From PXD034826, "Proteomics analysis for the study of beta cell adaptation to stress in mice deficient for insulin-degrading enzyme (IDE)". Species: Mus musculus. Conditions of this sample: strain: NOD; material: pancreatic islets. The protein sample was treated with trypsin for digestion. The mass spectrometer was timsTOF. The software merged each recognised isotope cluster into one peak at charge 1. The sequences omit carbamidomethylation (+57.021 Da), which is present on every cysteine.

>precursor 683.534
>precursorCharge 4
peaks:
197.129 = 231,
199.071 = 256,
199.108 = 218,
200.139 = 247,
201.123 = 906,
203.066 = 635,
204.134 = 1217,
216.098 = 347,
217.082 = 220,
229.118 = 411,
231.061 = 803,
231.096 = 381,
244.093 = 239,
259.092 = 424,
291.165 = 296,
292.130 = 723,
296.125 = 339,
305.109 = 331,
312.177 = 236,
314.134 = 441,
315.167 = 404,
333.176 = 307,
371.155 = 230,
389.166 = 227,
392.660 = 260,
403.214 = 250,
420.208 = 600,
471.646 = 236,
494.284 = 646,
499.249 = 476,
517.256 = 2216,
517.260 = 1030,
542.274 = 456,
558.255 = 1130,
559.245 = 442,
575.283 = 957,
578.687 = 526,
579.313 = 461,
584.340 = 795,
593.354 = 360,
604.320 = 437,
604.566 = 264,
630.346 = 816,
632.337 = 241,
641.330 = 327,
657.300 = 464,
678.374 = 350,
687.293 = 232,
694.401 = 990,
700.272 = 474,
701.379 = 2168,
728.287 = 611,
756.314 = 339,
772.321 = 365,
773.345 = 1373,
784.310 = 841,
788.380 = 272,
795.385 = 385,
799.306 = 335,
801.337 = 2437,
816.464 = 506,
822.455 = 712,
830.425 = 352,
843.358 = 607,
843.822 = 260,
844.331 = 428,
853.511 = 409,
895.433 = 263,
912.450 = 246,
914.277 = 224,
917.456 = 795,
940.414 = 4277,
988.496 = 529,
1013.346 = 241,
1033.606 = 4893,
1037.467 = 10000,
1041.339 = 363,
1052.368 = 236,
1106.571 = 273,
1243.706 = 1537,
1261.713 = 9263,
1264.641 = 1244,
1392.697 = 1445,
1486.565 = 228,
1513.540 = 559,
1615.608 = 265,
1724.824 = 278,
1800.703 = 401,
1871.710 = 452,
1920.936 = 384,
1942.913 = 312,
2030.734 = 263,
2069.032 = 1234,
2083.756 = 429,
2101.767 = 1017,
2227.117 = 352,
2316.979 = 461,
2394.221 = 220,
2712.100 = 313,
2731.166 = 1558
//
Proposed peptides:
1. DDGQSDSQAVDGDGKTEASEALPSEGK with a calcium ion in place of two protons (+37.947 Da) (unlocalised)	0.90
Protein: Chromogranin-A (Chga, P26339)
Position in protein: 276-302
Taxon: Mus musculus
Peak identities: 203.066 (a2), 204.134 (y2), 231.061 (b2), 315.167 (y3-H2O), 333.176 (y3), 420.208 (y4), 499.249 (y5-H2O), 517.260 (y5), 630.346 (y6), 701.379 (y7), 788.380 (y16 2+), 830.425 (y8), 895.433 (y18 2+), 917.456 (y9), 988.496 (y10), 1013.346 (a10), 1041.339 (b10), 1513.540 (b15), 2030.734 (b20), 2083.756 (b21-H2O), 2101.767 (b21)